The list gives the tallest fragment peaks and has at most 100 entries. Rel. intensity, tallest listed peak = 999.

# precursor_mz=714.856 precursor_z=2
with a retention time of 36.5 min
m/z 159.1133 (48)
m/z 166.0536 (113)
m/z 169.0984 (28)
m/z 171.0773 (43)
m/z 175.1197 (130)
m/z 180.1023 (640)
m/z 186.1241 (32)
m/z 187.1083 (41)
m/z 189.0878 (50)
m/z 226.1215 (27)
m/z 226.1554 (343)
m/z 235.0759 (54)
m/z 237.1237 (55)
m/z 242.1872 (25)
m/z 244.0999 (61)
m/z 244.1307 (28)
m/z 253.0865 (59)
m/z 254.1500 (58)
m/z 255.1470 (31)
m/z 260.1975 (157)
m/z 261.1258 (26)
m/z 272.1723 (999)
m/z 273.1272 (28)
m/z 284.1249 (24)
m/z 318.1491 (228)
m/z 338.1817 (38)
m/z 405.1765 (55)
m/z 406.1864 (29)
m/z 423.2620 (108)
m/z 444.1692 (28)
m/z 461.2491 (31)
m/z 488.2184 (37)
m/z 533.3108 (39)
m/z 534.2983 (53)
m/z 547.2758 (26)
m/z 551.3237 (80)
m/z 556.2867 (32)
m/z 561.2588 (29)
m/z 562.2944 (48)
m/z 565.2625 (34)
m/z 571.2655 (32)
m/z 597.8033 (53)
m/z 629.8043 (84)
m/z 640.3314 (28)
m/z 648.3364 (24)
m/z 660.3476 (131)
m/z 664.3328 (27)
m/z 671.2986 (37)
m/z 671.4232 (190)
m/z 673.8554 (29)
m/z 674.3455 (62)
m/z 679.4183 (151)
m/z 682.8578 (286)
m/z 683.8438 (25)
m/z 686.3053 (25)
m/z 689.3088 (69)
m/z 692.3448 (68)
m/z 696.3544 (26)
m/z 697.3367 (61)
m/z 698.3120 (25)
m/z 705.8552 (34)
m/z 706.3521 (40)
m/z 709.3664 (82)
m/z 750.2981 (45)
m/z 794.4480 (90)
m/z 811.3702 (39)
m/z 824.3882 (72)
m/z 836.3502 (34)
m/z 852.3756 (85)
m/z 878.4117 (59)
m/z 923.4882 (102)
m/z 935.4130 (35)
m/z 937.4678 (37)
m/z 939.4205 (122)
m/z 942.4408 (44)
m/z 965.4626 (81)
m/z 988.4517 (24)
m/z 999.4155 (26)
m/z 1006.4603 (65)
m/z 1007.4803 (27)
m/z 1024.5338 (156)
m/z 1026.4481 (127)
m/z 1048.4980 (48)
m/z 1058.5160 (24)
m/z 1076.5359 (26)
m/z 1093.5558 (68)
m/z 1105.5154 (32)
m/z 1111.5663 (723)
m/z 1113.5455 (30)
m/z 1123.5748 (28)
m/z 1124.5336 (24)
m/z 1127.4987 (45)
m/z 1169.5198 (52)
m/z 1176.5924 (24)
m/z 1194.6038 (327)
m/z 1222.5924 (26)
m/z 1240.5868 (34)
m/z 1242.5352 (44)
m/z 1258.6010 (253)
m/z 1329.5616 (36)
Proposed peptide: (cam)-IM(ox)STEDKQYLK, probability 0.80
Ions assigned: 260.1975 = y2+, 423.2620 = y3+, 551.3237 = y4+, 679.4183 = y5+, 794.4480 = y6+, 923.4882 = y7+, 1024.5338 = y8+, 1111.5663 = y9+, 556.2867 = y9++, 1258.6010 = y10+, 629.8043 = y10++, 318.1491 = b2+, 405.1765 = b3+, 750.2981 = b6+, 1006.4603 = b8+, 1169.5198 = b9+, 242.1872 = y2-H2O+, 533.3108 = y4-H2O+, 534.2983 = y4-NH3+, 1093.5558 = y9-H2O+, 547.2758 = y9-H2O++, 1194.6038 = y10-CH4SO+, 1240.5868 = y10-H2O+, 597.8033 = y10-CH4SO++, 254.1500 = b2-CH4SO+, 488.2184 = b4-H2O+, 686.3053 = b6-CH4SO+, 988.4517 = b8-H2O+, 1105.5154 = b9-CH4SO+, 682.8578 = p-CH4SO++, 705.8552 = p-H2O++, 706.3521 = p-NH3++

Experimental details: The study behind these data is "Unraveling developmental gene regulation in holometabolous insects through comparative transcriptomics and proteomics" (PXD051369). The material is from Bombyx mori. The sample: material: whole animal; time: pupa, day 3 post-pupation; stage: pupa. The protein sample was treated with trypsin for digestion. MS/MS on Orbitrap Exploris 480, fragmentation by HCD.